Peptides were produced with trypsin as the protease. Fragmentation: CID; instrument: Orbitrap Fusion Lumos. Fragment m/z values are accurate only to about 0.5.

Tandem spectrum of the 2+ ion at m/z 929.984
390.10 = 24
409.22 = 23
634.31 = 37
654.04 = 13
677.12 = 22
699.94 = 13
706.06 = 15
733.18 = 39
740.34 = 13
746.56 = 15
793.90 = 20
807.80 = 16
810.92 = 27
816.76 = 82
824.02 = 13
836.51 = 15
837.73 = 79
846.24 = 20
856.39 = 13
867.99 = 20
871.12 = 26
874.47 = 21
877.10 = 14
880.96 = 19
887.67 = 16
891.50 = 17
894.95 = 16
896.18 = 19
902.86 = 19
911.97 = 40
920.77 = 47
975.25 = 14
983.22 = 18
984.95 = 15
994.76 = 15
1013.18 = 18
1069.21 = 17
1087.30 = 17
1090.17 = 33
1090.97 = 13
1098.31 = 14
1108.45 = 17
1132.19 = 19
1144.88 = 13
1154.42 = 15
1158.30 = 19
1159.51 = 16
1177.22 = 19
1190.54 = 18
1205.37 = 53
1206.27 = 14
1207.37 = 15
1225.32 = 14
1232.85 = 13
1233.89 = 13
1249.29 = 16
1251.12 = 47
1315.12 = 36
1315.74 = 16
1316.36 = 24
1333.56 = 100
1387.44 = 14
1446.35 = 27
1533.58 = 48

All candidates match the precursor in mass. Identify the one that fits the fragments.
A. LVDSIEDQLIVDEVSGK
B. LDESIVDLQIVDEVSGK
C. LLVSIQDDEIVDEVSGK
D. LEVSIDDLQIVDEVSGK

C fits best.

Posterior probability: 0.99
Interpreted peaks: 390.10 y(4), 634.31 y(6) +DE, 733.18 y(7) +V, 846.24 y(8) +I, 975.25 y(9) +E, 1090.17 y(10) +D, 1205.37 y(11) +D, 1333.56 y(12) +Q, 1446.35 y(13) +I, 1533.58 y(14) +S, 816.76 y(15)(2+) +V, 654.04 b(6), 1013.18 b(9) +DDE, 1225.32 b(11) +IV, 1108.45 b(10)-18, 1207.37 b(11)-18, 920.77 prec-18(2+), 1206.27 y(11) isotope